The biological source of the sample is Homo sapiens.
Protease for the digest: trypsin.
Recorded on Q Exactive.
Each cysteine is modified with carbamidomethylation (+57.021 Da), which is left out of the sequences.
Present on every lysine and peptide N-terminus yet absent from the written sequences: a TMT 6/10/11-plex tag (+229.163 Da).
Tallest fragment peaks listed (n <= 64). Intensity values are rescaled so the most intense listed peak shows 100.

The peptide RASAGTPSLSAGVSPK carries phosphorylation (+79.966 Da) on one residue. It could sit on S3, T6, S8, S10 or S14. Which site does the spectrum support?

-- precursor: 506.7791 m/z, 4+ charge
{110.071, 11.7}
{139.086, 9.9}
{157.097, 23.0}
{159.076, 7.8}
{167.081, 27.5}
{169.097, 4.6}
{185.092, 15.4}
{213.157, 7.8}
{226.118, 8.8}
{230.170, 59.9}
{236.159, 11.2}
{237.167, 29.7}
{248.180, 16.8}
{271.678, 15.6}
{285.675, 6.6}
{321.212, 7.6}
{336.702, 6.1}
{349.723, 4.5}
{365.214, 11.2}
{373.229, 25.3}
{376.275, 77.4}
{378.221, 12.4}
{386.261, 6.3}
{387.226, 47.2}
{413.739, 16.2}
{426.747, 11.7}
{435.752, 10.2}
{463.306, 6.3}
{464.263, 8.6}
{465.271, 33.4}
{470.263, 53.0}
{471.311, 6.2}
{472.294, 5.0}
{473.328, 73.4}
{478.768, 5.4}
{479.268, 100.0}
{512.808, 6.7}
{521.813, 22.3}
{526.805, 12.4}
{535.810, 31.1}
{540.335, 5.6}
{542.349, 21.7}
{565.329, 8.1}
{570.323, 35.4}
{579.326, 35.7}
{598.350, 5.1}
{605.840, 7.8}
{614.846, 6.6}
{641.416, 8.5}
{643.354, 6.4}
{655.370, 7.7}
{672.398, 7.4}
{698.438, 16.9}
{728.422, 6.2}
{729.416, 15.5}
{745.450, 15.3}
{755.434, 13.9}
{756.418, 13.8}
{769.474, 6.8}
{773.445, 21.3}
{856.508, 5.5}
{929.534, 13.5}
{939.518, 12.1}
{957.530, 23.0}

Site assignment: S14 (RASAGTPSLSAGVS[Phospho]PK). Compatible with b10++ at 579.326, b11++ at 614.846 and b12++ at 643.354: S14. Not compatible: S10. For b8++ at 479.268, b9++ at 535.810 and b10++ at 579.326, S14 gives a match and placement on S8 gives none. Judged by b6++ at 387.226, b8++ at 479.268 and b10++ at 579.326, the fit is to S14 and not to T6.

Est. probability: 99%
Peak assignments: 157.097 (int GV) | 159.076 (int AS) | 167.081 (int PS-H2O) | 185.092 (int PS) | 230.170 (intact tag) | 237.167 (y2++) | 271.678 (y3-H3PO4++) | 321.212 (y4-H3PO4++) | 336.702 (b5++) | 349.723 (y5-H3PO4++) | 376.275 (y1) | 378.221 (b6-H2O++) | 387.226 (b6++) | 426.747 (b7-H2O++) | 435.752 (b7++) | 470.263 (b8-H2O++) | 473.328 (y2) | 479.268 (b8++) | 526.805 (b9-H2O++) | 535.810 (b9++) | 542.349 (y3-H3PO4) | 570.323 (b10-H2O++) | 579.326 (b10++) | 598.350 (b4-NH3) | 605.840 (b11-H2O++) | 614.846 (b11++) | 641.416 (y4-H3PO4) | 643.354 (b12++) | 655.370 (b5-NH3) | 672.398 (b5) | 698.438 (y5-H3PO4) | 745.450 (a6) | 755.434 (b6-H2O) | 756.418 (b6-NH3) | 769.474 (y6-H3PO4) | 773.445 (b6) | 856.508 (y7-H3PO4) | 929.534 (a8) | 939.518 (b8-H2O) | 957.530 (b8)